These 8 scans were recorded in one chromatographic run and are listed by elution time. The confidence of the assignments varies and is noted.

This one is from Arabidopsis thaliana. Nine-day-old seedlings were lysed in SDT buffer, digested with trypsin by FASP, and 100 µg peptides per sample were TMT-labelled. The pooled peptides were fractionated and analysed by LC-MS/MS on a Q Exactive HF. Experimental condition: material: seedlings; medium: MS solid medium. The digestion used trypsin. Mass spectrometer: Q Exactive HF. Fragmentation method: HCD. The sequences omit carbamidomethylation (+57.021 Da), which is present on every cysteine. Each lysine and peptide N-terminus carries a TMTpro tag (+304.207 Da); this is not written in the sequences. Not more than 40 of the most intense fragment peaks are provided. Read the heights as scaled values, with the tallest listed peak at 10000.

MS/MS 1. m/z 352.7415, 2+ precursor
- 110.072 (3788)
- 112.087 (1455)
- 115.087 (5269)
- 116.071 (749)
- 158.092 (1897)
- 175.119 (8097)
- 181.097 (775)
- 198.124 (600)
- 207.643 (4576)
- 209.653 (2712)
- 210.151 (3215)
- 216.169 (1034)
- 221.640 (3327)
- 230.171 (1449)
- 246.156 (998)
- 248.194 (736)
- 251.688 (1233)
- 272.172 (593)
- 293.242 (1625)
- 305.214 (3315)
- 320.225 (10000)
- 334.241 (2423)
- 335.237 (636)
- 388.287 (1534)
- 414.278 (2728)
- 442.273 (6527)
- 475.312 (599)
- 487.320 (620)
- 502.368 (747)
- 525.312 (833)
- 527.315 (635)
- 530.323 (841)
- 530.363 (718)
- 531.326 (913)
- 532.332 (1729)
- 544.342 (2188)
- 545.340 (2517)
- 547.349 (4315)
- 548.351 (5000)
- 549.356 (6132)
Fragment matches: -
Assignment: no confident match

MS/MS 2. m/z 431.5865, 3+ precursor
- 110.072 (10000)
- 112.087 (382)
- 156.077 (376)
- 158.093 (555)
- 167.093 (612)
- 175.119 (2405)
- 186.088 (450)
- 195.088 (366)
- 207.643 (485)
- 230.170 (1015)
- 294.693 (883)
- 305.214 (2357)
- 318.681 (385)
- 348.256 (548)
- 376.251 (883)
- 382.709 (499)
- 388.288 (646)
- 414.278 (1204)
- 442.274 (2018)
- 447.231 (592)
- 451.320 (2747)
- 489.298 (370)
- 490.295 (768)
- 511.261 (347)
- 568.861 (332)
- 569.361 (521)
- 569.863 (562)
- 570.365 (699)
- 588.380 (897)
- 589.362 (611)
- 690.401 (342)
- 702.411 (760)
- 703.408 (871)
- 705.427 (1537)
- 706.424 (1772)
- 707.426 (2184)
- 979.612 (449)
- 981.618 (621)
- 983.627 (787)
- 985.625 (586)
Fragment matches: -
Assignment: no confident match

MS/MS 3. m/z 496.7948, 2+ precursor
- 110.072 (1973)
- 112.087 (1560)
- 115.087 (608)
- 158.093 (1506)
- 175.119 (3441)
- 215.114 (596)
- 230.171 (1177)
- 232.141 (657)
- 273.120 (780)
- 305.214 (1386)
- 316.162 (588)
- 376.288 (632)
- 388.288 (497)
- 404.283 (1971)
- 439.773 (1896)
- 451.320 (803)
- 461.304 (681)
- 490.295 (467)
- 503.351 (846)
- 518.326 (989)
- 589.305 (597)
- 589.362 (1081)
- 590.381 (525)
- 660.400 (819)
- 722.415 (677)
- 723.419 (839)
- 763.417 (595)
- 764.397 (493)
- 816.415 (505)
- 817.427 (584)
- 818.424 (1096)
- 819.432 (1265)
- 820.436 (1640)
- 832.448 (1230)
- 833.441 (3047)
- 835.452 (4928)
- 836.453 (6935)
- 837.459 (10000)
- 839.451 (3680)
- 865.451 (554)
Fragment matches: 175.119 -> y1 +R, 232.141 -> y2 +G, 589.305 -> y6, 404.283 -> b1 +V, 518.326 -> b2 +N, 589.362 -> b3 +A, 660.400 -> b4 +A, 158.093 -> y1-NH3, 215.114 -> y2-NH3, 316.162 -> y3-NH3, 376.288 -> a1, 112.087 -> R-NH3 immonium, 305.214 -> tag ion
Assignment: VNAATGR 85%
PTMs: only the fixed ones
Error: +1.5 ppm
Bond coverage: 6 of 6

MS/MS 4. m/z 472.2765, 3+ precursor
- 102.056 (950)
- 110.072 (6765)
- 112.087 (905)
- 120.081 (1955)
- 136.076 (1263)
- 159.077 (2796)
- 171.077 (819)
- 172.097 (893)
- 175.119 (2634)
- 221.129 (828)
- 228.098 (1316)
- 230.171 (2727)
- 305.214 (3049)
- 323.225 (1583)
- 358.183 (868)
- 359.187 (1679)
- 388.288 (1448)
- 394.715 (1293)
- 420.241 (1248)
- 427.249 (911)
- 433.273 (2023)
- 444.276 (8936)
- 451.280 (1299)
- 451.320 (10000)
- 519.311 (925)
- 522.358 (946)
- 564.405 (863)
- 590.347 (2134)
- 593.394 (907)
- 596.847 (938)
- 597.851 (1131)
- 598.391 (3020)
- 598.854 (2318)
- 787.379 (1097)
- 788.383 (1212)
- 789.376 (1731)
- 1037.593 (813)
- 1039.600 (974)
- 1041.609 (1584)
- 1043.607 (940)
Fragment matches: -
Assignment: unidentified

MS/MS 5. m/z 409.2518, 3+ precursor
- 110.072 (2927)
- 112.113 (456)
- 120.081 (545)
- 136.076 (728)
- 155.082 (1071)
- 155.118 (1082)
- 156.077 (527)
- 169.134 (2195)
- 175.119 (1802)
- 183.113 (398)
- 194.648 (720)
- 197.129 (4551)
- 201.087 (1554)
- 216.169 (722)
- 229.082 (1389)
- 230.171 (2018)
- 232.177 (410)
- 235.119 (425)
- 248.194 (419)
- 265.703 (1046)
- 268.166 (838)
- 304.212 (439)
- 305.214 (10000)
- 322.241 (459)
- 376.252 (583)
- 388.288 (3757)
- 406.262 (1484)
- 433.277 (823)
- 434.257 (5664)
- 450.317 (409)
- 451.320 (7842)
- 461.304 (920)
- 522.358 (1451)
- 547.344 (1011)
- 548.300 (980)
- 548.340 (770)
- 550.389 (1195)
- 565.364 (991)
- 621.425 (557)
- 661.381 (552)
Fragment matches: 451.320 -> y1 +K, 565.364 -> y3 +GG, 434.257 -> b1 +E, 548.300 -> b3 +GG, 661.381 -> b4 +I, 548.340 -> y3-NH3, 406.262 -> a1, 305.214 -> tag ion
Assignment: EGGIGGK 35%

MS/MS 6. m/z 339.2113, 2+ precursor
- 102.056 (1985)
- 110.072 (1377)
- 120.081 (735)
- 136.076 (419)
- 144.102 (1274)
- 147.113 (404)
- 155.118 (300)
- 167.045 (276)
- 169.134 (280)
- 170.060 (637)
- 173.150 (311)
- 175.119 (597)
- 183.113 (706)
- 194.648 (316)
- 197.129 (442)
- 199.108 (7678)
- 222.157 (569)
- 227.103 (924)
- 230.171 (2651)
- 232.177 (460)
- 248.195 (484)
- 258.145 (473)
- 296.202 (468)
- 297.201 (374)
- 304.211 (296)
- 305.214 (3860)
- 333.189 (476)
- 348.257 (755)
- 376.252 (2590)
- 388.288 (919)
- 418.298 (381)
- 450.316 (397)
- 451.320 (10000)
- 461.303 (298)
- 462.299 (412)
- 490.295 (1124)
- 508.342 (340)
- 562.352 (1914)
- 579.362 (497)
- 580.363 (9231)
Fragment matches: -
Assignment: none found

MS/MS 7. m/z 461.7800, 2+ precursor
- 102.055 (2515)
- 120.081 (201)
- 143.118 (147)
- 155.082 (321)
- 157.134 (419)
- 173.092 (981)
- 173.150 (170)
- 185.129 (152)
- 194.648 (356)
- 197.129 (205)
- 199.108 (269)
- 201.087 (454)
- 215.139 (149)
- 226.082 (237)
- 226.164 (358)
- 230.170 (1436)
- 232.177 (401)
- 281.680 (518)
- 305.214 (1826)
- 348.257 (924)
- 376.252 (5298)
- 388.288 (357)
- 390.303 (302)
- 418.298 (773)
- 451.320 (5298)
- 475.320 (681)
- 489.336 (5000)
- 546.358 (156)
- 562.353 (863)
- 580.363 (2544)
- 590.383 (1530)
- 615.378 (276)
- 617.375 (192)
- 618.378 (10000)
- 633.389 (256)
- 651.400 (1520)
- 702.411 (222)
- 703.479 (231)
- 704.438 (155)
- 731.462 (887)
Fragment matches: 418.298 -> b1 +L, 489.336 -> b2 +A, 546.358 -> b3 +G, 633.389 -> b4 +S, 185.129 -> y2-H2O, 615.378 -> b4-H2O, 702.411 -> b5-H2O, 390.303 -> a1, 305.214 -> tag ion
Assignment: LAGSSAL 25%

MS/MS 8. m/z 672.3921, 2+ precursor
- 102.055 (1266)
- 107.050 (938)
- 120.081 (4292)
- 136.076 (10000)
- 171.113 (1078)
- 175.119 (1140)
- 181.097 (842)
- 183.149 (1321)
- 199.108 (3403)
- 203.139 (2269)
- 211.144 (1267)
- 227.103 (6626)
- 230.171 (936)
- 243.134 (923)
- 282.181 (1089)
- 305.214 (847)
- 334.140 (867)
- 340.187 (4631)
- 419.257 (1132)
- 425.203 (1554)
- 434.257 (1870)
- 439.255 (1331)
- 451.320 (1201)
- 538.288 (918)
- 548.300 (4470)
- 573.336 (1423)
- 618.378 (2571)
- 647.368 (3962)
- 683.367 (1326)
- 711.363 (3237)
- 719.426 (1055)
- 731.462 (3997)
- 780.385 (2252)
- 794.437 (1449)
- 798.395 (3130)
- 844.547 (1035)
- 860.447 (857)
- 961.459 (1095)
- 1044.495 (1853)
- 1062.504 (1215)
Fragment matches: -
Assignment: unidentified